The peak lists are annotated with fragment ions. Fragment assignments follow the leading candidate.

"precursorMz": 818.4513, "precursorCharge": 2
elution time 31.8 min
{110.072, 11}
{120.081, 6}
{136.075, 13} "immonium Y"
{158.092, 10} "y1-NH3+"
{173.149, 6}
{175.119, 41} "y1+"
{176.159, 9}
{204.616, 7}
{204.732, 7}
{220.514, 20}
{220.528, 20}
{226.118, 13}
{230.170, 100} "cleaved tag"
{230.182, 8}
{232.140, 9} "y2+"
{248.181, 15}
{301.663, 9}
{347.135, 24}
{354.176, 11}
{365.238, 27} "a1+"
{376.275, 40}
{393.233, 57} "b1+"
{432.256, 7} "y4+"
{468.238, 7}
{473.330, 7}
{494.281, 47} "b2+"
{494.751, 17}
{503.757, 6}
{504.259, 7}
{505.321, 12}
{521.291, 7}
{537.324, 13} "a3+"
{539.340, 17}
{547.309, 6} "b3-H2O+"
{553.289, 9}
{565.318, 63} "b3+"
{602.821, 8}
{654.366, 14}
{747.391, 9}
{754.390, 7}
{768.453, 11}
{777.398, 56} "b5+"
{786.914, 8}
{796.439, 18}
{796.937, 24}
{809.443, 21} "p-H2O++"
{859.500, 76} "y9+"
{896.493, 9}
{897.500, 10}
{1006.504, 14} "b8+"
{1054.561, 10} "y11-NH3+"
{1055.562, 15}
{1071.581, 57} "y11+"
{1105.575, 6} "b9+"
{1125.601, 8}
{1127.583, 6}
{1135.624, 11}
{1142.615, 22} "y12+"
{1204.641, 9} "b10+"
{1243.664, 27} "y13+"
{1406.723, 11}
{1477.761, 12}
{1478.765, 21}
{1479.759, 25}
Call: (tmt)-YTAPDGTAVVLSGR
Confidence: 0.99
Lower-ranked matches: -
Mods: a TMT 6/10/11-plex tag on the N-terminus | Elemental formula: C69[13C]4H119N18[15N]O23 | Calculated mass: 1634.8831 Da | Bonds covered: 9 of 13 | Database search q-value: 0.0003 | Protein: Malate synthase G (glcB, A0ABX6NK01) | Protein positions: 322-335 | Organism: Oceanidesulfovibrio marinus | Observed mass: 1634.888 Da

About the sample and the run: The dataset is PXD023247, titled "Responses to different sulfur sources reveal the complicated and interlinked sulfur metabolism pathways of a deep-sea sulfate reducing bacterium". The sample under study is from Oceanidesulfovibrio marinus. The sample: run type: fraction series; strain: CS1; material: cells. Peptides were generated by digestion with trypsin. Acquired on Q Exactive Plus with HCD.